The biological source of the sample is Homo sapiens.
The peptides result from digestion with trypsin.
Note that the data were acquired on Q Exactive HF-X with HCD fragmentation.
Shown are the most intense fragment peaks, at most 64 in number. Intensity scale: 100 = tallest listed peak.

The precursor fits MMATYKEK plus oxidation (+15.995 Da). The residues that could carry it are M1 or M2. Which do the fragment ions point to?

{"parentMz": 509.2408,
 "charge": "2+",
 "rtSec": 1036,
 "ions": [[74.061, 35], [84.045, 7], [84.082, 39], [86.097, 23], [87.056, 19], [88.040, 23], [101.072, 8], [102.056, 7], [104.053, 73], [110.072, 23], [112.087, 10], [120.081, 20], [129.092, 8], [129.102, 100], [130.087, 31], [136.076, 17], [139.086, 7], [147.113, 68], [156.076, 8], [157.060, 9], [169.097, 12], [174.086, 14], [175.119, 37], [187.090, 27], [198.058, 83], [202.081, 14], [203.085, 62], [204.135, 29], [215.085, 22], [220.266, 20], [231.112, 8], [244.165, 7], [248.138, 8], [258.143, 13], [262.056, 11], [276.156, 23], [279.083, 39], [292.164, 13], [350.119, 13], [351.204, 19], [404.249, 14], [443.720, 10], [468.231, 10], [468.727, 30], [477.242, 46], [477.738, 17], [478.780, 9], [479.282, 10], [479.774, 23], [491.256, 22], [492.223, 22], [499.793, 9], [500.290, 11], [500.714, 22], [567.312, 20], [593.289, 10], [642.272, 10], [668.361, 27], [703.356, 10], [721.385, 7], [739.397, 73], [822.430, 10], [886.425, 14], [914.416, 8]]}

With the modification on M2 there is a fit to y7++ at 443.720 and y7 at 886.425; with it on M1 there is not. The site is M2: MM[Oxidation]ATYKEK.

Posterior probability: 99%
Matched peaks:
m/z 147.11: y1
m/z 276.16: y2
m/z 404.25: y3
m/z 567.31: y4
m/z 668.36: y5
m/z 739.40: y6
m/z 886.43: y7
m/z 443.72: y7++
m/z 279.08: b2
m/z 350.12: b3
m/z 129.10: y1-H2O
m/z 130.09: y1-NH3
m/z 258.14: y2-H2O
m/z 721.39: y6-H2O
m/z 822.43: y7-CH4SO
m/z 215.09: b2-CH4SO
m/z 477.24: precursor-CH4SO++
m/z 74.06: immonium T
m/z 84.05: immonium E-H2O
m/z 84.08: immonium K-NH3
m/z 102.06: immonium E
m/z 104.05: immonium M
m/z 136.08: immonium Y